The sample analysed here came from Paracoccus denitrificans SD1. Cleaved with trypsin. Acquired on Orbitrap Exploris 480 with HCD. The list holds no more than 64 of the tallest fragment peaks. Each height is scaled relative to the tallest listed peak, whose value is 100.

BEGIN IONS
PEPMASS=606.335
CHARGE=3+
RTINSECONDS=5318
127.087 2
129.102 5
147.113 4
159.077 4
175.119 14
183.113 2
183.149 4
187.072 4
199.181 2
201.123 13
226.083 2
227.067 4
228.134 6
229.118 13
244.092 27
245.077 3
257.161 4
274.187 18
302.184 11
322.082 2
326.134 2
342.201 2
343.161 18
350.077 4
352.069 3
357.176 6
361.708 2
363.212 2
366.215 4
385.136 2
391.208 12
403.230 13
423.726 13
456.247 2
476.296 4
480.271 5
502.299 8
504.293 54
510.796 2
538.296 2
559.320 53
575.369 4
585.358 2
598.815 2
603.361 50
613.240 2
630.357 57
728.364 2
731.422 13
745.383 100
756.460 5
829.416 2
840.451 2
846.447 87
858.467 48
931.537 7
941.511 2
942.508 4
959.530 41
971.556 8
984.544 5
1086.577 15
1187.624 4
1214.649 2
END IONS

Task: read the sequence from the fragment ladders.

Charge 3+ and m/z 606.335 put the neutral mass of the precursor at 1815.983 Da.

y fragments, read from the C-terminus, starting with one water and one proton (19.018):
y1 175.119: +156.101 = R
y2 274.187: +99.068 = V
y3 403.230: +129.043 = E
y4 502.299: +99.069 = V
y5 559.320: +57.021 = G
y6 630.357: +71.037 = A
y7 745.383: +115.026 = D
y8 858.467: +113.084 = L/I
y9 971.556: +113.089 = L/I
y10 1086.577: +115.021 = D
From the final y ion to the whole peptide (MH+): 730.41 = a gap (residues unknown)

b ions read from the N-terminal end; the starting point is a proton (1.007):
b? 391.208: +390.201 = a gap (residues unknown)
b? 504.293: +113.085 = L/I
b? 603.361: +99.068 = V
b? 731.422: +128.061 = Q
b? 846.447: +115.025 = D
b? 959.530: +113.083 = L/I

The steps fix {390.201}LVQDLLDAGVEVR, where a mass stands for residues that they leave open. Read L as L or I.

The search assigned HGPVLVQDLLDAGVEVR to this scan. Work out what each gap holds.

390.201: HGPV, 390.202 by calculation
The whole peptide comes to 1815.984 Da, against 1815.983 measured.

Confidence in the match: 99%
Identified fragments:
159.077: int(DA-CO)
175.119: y1
187.072: int(DA)
201.123: int(DL-CO)
228.134: int(VQ)
229.118: int(DL)
244.092: int(QD)
257.161: y2-NH3
274.187: y2
302.184: b6^2
342.201: int(DLL)
343.161: int(VQD)
357.176: int(QDL)
363.212: a4
366.215: b7^2
391.208: b4
403.230: y3
423.726: b8^2
456.247: int(LVQD)
476.296: a5
480.271: b9^2
502.299: y4
504.293: b5
559.320: y5
575.369: a6
598.815: y11-H2O^2
603.361: b6
630.357: y6
728.364: y7-NH3
731.422: b7
745.383: y7
829.416: b8-NH3
840.451: y8-H2O
846.447: b8
858.467: y8
931.537: a9
941.511: b9-H2O
942.508: b9-NH3
959.530: b9
971.556: y9
1086.577: y10